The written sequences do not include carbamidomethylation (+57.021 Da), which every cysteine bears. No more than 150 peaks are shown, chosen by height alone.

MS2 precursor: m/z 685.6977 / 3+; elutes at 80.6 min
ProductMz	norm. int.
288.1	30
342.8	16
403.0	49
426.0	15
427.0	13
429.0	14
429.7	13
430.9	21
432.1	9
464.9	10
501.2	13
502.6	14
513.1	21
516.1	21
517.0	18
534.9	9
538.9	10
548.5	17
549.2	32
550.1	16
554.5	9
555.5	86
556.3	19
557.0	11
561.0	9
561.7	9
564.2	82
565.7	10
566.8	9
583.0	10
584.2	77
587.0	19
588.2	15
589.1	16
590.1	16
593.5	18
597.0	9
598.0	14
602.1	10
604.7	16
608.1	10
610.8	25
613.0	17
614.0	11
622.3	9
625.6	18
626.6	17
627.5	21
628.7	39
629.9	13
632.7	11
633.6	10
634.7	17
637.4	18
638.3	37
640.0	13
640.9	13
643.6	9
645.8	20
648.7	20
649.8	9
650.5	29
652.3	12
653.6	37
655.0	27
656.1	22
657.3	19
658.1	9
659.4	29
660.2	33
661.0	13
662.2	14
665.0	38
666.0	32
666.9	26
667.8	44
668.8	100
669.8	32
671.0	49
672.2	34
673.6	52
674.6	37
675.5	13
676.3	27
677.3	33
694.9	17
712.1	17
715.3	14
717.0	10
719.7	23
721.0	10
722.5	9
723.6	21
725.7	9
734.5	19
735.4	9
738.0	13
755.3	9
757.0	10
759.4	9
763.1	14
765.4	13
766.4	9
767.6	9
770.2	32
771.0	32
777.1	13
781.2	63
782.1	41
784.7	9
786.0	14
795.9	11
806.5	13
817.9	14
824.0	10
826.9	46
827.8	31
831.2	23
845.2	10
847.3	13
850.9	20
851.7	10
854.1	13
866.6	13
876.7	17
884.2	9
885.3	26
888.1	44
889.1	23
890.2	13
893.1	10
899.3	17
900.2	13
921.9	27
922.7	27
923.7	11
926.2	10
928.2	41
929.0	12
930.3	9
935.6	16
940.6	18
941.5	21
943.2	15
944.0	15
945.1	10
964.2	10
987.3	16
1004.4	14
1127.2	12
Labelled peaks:
288.1  y2
403.0  y3
516.1  y4
549.2  b11 2+
564.2  y11 2+
584.2  b12 2+
587.0  y5
638.3  y12 2+
770.2  b16 2+
781.2  b8
782.1  b8 iso1
826.9  b17 2+
831.2  y7
888.1  y8
889.1  y8 iso1
928.2  b9
929.0  b9 iso1
1127.2  y11
Sequence: SPEGIAIIFPAAGDEAIDLR, 99%
Mass error: +1.4 ppm | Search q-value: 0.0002 | Neutral mass: 2054.071 Da

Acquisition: Enzymatic digestion was performed using trypsin. The method of fragmentation was CID. Expect fragment mass errors of up to 0.5 m/z.